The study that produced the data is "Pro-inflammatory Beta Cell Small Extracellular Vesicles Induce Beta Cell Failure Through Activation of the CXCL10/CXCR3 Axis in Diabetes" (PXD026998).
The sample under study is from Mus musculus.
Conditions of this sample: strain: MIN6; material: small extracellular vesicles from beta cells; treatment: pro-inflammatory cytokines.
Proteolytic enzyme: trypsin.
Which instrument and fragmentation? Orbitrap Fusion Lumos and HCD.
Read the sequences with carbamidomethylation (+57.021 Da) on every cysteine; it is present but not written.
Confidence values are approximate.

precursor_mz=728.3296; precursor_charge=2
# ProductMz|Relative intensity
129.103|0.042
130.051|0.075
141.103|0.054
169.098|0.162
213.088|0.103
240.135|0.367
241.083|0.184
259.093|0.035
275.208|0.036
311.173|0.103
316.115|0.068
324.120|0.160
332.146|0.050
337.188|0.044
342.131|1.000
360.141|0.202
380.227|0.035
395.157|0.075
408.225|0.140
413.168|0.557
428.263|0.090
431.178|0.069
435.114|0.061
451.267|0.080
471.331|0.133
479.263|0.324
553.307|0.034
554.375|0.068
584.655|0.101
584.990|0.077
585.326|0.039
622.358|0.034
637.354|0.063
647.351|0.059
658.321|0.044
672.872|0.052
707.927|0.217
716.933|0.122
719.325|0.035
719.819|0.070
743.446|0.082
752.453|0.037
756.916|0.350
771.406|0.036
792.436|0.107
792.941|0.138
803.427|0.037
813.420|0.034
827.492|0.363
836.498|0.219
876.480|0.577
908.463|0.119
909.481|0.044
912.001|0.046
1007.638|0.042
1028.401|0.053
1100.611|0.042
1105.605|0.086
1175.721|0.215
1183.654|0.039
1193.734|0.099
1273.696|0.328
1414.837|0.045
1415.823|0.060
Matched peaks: 428.263 -> y4, 435.114 -> b3, 658.321 -> y6, 719.325 -> precursor-H2O++, 719.819 -> precursor-NH3++, 771.406 -> y7, 908.463 -> y8, 1028.401 -> b8
Best match: CNCIHIDDGPVR
Assignment confidence: high, 90%
Modified residues: only the fixed ones; Elemental formula: C58H94N20O20S2; Precursor error: +3.6 ppm; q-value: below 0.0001; Organism: Mus musculus; Precursor neutral mass: 1454.645 Da; Residues the ladder does not order: C1-C3, G9-R12